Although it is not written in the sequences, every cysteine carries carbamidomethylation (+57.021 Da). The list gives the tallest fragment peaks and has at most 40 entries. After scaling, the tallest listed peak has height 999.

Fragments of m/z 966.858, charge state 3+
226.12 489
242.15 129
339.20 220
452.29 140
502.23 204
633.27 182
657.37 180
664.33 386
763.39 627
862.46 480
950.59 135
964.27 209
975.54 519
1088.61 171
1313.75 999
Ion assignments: [(664.33, "y7"), (763.39, "y8"), (862.46, "y9"), (975.54, "y10"), (1088.61, "y11"), (1313.75, "y13"), (657.37, "y13^2+"), (242.15, "b2"), (226.12, "internal PQ"), (339.20, "internal QLP"), (452.29, "internal IQLP")]
Candidate peptides:
1. LQDVFNTVGADAIQLPQIIVVGTQSSGK | good, 90%
Mods: none | Elemental formula: C128H212N34O42 | Calculated monoisotopic mass: 2897.5498 Da | Explained intensity: 86% | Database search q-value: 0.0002 | Protein: dynamin GTPase (NEZAVI_LOCUS4118, A0A9P0EBG7) | Residues: 11-38 | Protein's organism: Nezara viridula | Precursor neutral mass: 2897.552 Da

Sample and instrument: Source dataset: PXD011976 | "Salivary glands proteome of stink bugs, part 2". organism=Nezara viridula. Conditions of this sample: material: salivary glands; sex and stage: mature female; extract: soluble protein extract, trypsin digest. Protease: trypsin. Data were collected on Q Exactive Plus.